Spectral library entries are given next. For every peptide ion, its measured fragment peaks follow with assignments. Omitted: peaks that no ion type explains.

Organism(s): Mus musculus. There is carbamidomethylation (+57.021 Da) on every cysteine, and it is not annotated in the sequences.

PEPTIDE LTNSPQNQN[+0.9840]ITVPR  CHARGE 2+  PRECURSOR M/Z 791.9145
174.088 10 int. NS-CO
175.120 29 y(1)
187.145 21 a(2)
197.129 17 b(2)-H2O
198.088 7 int. TN-H2O
198.124 9 int. PQ-CO
202.083 13 int. NS
215.140 21 b(2)
216.099 15 int. TN
226.119 35 int. PQ
243.109 11 int. QN
254.162 5 y(2)-H2O
255.146 42 y(2)-NH3
272.173 100 y(2)
285.120 7 int. TNS-H2O
303.131 7 int. TNS
311.172 12 b(3)-H2O
340.162 14 int. PQN
358.137 8 int. NQN[+0.9840]
371.241 21 y(3)
468.222 9 int. PQNQ
472.289 37 y(4)
583.249 22 int. PQNQN[+0.9840]
585.374 79 y(5)
700.401 31 y(6)
811.434 7 y(7)-NH3
828.460 22 y(7)
925.477 10 y(8)-NH3
942.503 49 y(8)
1053.536 23 y(9)-NH3
1070.563 16 y(9)
1150.590 5 y(10)-NH3
1167.615 72 y(10)
1254.648 13 y(11)
1368.692 8 y(12)
Certainty: 0.99